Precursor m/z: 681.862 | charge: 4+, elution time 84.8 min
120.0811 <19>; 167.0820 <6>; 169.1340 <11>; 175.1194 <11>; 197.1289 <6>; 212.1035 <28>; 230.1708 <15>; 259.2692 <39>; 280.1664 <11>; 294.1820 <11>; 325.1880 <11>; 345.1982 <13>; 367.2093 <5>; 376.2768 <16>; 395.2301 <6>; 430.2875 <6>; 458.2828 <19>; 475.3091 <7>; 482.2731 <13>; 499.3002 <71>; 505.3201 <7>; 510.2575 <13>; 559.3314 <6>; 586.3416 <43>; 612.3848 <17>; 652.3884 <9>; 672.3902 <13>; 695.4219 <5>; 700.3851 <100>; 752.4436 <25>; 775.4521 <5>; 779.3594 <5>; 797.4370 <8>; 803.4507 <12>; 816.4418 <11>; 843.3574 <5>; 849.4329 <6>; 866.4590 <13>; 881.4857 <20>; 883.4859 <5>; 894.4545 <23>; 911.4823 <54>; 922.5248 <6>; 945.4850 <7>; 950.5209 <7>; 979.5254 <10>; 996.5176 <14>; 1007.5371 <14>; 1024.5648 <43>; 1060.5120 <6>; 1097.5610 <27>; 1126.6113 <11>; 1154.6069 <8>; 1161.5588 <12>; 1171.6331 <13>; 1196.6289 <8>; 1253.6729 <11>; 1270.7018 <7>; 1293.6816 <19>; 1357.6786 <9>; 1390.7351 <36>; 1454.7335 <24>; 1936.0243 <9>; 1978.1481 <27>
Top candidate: (tmt)-DIQNPNIFVPPVTDEGM(ox)IPNLR (0.99)
Elemental formula: C118[13C]4H195N30[15N]O37S
Calculated monoisotopic mass: 2723.4155 Da
Explained intensity: 79%
Bonds covered: 17 of 21
Protein match: Oxalate decarboxylase OxdD (oxdD, O34767)
Taxon: Bacillus subtilis
Residues whose order the peaks leave open: P11-V12, G16-M17, P19-L21
Fragment annotation: 120.0811 is F immonium | 169.1340 is internal-VP-CO | 175.1194 is y1 | 197.1289 is internal-VP | 212.1035 is internal-NP | 230.1708 is tag ion | 294.1820 is internal-VPP | 325.1880 is internal-PNI | 345.1982 is b1 | 395.2301 is internal-PPVT | 430.2875 is a2 | 458.2828 is b2 | 482.2731 is y4-NH3 | 499.3002 is y4 | 510.2575 is internal-PPVTD | 586.3416 is b3 | 612.3848 is y5 | 672.3902 is a4 | 695.4219 is y6-CH4SO | 700.3851 is b4 | 752.4436 is y7-CH4SO | 797.4370 is b5 | 816.4418 is y7 | 881.4857 is y8-CH4SO | 883.4859 is a6 | 894.4545 is b6-NH3 | 911.4823 is b6 | 945.4850 is y8 | 996.5176 is y9-CH4SO | 1007.5371 is b7-NH3 | 1024.5648 is b7 | 1060.5120 is y9 | 1097.5610 is y10-CH4SO | 1154.6069 is b8-NH3 | 1161.5588 is y10 | 1171.6331 is b8 | 1196.6289 is y11-CH4SO | 1253.6729 is b9-NH3 | 1270.7018 is b9 | 1293.6816 is y12-CH4SO | 1357.6786 is y12 | 1390.7351 is y13-CH4SO | 1454.7335 is y13

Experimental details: Sample origin: Bacillus subtilis PY79. The sample: strain: PY79; material: mature spores; extract: high pH reversed-phase peptide fraction; fraction: 4. The protein sample was treated with trypsin for digestion. Data were collected on Orbitrap Fusion.